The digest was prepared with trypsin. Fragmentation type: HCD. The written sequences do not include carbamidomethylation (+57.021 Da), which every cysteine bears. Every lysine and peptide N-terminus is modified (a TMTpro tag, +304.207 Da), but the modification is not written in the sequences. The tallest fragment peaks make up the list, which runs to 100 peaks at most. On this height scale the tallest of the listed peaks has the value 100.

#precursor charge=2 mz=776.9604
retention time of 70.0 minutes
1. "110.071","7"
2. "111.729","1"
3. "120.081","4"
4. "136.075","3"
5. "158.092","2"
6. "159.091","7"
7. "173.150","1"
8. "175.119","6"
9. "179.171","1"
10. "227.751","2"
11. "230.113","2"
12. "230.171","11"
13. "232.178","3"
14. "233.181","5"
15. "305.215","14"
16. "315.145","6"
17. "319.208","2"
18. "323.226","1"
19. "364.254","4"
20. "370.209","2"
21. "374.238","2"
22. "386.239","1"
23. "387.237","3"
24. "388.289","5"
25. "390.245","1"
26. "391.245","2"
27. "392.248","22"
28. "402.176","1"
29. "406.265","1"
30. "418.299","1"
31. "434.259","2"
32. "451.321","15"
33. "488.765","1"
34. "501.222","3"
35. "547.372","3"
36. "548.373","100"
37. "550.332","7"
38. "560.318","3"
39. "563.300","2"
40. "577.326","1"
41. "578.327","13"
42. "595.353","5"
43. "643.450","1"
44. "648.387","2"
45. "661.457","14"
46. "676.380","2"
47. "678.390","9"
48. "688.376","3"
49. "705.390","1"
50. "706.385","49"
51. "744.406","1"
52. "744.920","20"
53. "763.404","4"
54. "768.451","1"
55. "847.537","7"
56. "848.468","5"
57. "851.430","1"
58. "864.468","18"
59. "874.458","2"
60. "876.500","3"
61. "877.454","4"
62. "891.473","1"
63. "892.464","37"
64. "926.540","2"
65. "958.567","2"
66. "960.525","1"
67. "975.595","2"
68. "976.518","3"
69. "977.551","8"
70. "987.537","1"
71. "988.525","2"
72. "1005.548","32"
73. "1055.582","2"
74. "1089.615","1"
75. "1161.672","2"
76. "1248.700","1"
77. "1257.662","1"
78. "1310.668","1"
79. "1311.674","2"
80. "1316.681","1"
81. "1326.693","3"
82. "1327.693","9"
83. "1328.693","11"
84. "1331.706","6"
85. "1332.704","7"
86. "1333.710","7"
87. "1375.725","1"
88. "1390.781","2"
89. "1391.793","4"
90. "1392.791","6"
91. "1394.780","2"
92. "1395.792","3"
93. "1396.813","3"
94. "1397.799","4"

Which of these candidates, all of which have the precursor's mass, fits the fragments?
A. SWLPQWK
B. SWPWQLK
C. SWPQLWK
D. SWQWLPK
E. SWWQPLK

Chosen: D (SWQWLPK). b and y ions that find a matching peak: 5 for A, 5 for B, 5 for C, 11 for D and 7 for E.

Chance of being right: 0.99
Explained peaks:
| m/z | ion |
|---|---|
| 451.321 | y(1) |
| 548.373 | y(2) |
| 661.457 | y(3) |
| 847.537 | y(4) |
| 975.595 | y(5) |
| 1161.672 | y(6) |
| 392.248 | b(1) |
| 578.327 | b(2) |
| 706.385 | b(3) |
| 892.464 | b(4) |
| 1005.548 | b(5) |
| 643.450 | y(3)-H2O |
| 958.567 | y(5)-NH3 |
| 560.318 | b(2)-H2O |
| 688.376 | b(3)-H2O |
| 874.458 | b(4)-H2O |
| 987.537 | b(5)-H2O |
| 988.525 | b(5)-NH3 |
| 364.254 | a(1) |
| 550.332 | a(2) |
| 678.390 | a(3) |
| 864.468 | a(4) |
| 977.551 | a(5) |
| 768.451 | prec-NH3++ |
| 315.145 | int WQ |
| 501.222 | int WQW |
| 159.091 | imm(W) |
| 305.215 | cleaved tag |